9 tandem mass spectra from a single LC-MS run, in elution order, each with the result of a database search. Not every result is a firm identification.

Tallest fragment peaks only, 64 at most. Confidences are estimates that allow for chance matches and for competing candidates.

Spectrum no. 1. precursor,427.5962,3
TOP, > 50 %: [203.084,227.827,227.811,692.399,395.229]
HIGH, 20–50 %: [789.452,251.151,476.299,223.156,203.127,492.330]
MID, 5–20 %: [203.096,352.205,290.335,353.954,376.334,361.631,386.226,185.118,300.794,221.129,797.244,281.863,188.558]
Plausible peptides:
1) LKHLPPTVTFK [moderate]
Peaks accounted for: y7-H2O++ 386.226, y3 395.229, int. KHLP 476.299, b4 492.330, y6 692.399, y7 789.452

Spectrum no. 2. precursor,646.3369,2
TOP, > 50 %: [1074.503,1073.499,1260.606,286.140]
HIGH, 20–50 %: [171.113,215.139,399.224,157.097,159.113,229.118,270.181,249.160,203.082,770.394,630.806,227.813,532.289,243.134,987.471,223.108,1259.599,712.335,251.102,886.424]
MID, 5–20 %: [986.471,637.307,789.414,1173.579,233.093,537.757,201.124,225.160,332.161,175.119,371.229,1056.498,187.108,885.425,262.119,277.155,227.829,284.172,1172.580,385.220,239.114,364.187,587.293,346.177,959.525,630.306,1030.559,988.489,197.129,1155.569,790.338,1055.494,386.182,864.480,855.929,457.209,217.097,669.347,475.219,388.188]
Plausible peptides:
1) FNAGLNDNVSIK [high]
Chemical formula: C56H90N16O19
Peaks accounted for: b2 262.119, y7 789.414, y9 959.525, y10 1030.559
Probable second peptide in the scan: LGVEIYSVSTDTHFTHK [z=3] - b2 171.113, b3 270.181, y2 284.172, y3 385.220, b4 399.224, y4 532.289, y5 669.347, y6 770.394, y7 885.425, y8 986.471, y9 1073.499, y11 1259.599

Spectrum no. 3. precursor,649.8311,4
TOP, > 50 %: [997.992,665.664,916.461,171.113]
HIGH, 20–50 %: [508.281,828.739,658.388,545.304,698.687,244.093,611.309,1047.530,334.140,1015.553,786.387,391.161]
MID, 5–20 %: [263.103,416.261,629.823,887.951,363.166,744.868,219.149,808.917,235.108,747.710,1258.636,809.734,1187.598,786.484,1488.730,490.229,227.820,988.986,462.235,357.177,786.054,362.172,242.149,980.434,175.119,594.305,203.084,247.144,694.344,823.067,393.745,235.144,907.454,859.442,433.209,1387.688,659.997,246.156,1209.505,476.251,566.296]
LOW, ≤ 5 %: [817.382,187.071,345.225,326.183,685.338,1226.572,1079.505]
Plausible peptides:
1) LGADFVYGGTKTEAGNGGDKLEAVAR [high]
Chemical formula: C112H178N32O39
Peaks accounted for: b2 171.113, y1 175.119, b3 242.149, int. GAD 244.093, y2 246.156, int. ADF 334.140, y3 345.225, b4 357.177, int. DFV 362.172, int. GADF 391.161, y7++ 393.745, y4 416.261, int. ADFV 433.209, y10++ 508.281, y5 545.304, y6 658.388, y14-NH3++ 685.338, y7 786.484, y19-NH3++ 907.454, y20-NH3++ 988.986, y10 1015.553

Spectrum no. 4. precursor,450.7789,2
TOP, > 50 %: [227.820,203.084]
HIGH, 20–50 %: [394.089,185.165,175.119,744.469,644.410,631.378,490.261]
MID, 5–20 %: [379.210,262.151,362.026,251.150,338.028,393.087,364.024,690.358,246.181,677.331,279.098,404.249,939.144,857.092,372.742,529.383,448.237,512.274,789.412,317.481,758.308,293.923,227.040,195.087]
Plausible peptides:
1) GVLNISAVK [high]
Chemical formula: C40H73N11O12 | Protein's organism: Campylobacter jejuni
Peaks accounted for: y2 246.181, y7++ 372.742, y4 404.249, y6 631.378, y7 744.469

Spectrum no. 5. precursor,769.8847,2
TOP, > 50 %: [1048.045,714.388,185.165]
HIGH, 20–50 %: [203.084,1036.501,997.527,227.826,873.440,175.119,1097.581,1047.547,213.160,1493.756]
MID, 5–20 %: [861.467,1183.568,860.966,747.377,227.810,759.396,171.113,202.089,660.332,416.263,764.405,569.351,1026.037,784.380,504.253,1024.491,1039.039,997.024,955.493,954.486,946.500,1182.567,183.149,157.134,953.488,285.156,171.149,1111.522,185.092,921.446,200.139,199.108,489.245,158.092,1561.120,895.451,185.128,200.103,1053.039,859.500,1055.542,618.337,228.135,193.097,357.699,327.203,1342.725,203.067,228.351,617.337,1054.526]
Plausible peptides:
1) IGANFYNVEDQIR [very high]
Chemical formula: C68H103N19O22 | Protein's organism: Campylobacter jejuni
Peaks accounted for: y1-NH3 158.092, b2 171.113, y1 175.119, y3 416.263, y5 660.332, y6 759.396, y7 873.440, y8 1036.501, y9 1183.568

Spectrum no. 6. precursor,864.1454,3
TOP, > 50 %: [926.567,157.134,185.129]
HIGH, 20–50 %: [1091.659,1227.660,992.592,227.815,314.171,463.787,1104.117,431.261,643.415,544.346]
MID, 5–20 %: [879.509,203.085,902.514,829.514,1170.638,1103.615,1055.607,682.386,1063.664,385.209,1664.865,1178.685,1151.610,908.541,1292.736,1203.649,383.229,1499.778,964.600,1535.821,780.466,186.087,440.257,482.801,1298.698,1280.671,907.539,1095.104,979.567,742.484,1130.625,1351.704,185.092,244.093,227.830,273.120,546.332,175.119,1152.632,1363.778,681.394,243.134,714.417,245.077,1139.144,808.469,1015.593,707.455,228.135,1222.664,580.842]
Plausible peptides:
1) AIEAPLRQIVSNAGDEPSVVINAVK [very high]
Chemical formula: C113H192N32O37
Peaks accounted for: a2 157.134, int. PS 185.092, b2 185.129, int. NA 186.087, int. IN 228.135, int. IE 243.134, int. AGD 244.093, int. DE 245.077, int. SNA 273.120, b3 314.171, int. PSVV 383.229, b4 385.209, y4 431.261, b8++ 440.257, y9++ 463.787, y5 544.346, b10++ 546.332, b11-H2O++ 580.842, y6 643.415, b13++ 682.386, int. PLRQIV 707.455, y7 742.484, y8 829.514, b8 879.509, y9 926.567, a9 964.600, b9 992.592, y10 1055.607, a10 1063.664, b10 1091.659, y21-NH3++ 1095.104, y21++ 1103.615, y21++ 13C 1104.117, y22-NH3++ 1130.625, y11-H2O 1152.632, y11 1170.638, b11 1178.685, y23++ 1203.649, b24++ 1222.664, y12 1227.660, b12 1292.736, y13 1298.698, b13 1363.778, y15 1499.778, b15 1535.821, b16 1664.865

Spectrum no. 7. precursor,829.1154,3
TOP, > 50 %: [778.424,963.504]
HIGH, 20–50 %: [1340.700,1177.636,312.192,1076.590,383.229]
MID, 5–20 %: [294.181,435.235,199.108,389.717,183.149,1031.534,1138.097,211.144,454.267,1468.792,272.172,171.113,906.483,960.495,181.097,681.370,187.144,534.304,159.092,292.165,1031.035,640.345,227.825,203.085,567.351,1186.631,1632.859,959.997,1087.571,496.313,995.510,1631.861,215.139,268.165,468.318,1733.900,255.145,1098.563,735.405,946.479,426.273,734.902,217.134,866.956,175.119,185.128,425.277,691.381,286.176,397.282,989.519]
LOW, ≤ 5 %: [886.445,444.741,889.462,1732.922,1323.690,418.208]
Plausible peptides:
1) IPTLAAWTYKYTIGQPFVYPR [very high]
Chemical formula: C122H177N27O29
Peaks accounted for: W immonium 159.092, int. IG 171.113, y1 175.119, int. PT-H2O 181.097, a2 183.149, int. LA 185.128, int. TL-CO 187.144, int. PT 199.108, b2 211.144, int. TL 215.139, y2-NH3 255.145, int. TLA-H2O 268.165, y2 272.172, int. TLA 286.176, int. YK 292.165, b3-H2O 294.181, b3 312.192, int. PTLA 383.229, y6++ 389.717, a4 397.282, y3-NH3 418.208, b4 425.277, y3 435.235, int. PTLAA 454.267, a5 468.318, b5 496.313, y4 534.304, b6 567.351, int. PTLAAW 640.345, y5 681.370, y12++ 734.902, y12++ 13C 735.405, y6 778.424, y14++ 866.956, y7-NH3 889.462, y7 906.483, y8-NH3 946.479, y15++ 959.997, y15++ 13C 960.495, y8 963.504, y16++ 995.510, y17++ 1031.035, y17++ 13C 1031.534, y9 1076.590, y18++ 1087.571, y19++ 1138.097, y10 1177.636, y20++ 1186.631, y11 1340.700, y12 1468.792, y13 1631.861, y13 13C 1632.859

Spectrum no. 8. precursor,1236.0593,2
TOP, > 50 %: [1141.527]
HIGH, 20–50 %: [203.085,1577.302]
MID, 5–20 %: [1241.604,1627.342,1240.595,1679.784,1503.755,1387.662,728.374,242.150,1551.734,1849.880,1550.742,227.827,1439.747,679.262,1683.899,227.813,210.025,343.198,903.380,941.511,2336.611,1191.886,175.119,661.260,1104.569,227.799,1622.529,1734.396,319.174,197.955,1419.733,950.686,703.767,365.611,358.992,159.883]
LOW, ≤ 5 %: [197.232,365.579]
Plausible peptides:
1) DSQYGAGLEYFVPNSDFYVSGR [high]
Chemical formula: C112H155N27O37
Peaks accounted for: y1 175.119, int. AGL 242.150, y3 319.174, b7-H2O 661.260, b7 679.262, y6 728.374, b9-H2O 903.380, y10 1141.527, y11 1240.595, y11 13C 1241.604, y12 1387.662, y13 1550.742, y13 13C 1551.734, y14 1679.784, y16 1849.880

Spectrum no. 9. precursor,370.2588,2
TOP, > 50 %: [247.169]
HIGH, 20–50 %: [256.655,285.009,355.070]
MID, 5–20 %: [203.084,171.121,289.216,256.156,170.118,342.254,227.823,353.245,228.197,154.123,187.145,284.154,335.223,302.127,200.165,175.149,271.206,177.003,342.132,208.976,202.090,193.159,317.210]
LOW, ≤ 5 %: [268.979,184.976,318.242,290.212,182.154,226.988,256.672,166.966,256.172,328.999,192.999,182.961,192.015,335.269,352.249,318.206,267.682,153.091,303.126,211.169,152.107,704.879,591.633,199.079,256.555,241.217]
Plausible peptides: none found

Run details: Cleaved with trypsin. Tandem mass spectra were obtained on Orbitrap Exploris 240.